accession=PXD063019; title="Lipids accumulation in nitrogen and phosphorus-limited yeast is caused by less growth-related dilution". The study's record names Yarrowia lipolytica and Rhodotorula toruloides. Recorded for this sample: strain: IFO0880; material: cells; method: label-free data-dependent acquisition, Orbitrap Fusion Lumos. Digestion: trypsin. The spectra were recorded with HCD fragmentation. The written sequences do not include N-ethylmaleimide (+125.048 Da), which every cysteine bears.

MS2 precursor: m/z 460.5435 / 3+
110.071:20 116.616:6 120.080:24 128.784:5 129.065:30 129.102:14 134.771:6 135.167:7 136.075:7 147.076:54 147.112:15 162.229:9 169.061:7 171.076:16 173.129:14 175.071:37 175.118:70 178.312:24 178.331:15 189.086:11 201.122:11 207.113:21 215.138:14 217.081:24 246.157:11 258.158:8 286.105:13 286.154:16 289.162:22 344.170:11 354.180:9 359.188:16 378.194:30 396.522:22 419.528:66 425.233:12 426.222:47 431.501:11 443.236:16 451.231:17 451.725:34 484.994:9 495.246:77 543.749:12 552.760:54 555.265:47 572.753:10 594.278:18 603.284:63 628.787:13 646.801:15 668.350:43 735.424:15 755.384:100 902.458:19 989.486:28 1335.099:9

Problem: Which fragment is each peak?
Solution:
mz,ion
175.12,y1
289.16,y2
426.22,y3
555.27,y4
668.35,y5
755.38,y6
378.19,y6++
902.46,y7
451.73,y7++
989.49,y8
495.25,y8++
552.76,y9++
603.28,y10++
646.80,y11++
175.07,b2
543.75,y9-H2O++
594.28,y10-H2O++
147.08,a2
171.08,internal ST-H2O
173.13,internal SL-CO
189.09,internal ST
201.12,internal SL
217.08,internal TD
110.07,imm H
120.08,imm F

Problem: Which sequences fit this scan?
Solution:
1. SSTDSFSLEHNR (high)

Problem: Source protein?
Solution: Protein kinase-like domain-containing protein (AAT19DRAFT_15982, A0A2T0A5D2, Rhodotorula toruloides), residues 40 to 51 (other genes whose proteins hold it: 3).

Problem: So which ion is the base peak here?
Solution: You are looking at y6 at m/z 755.384, which corresponds to the last 6 residues (SLEHNR), charge 1+.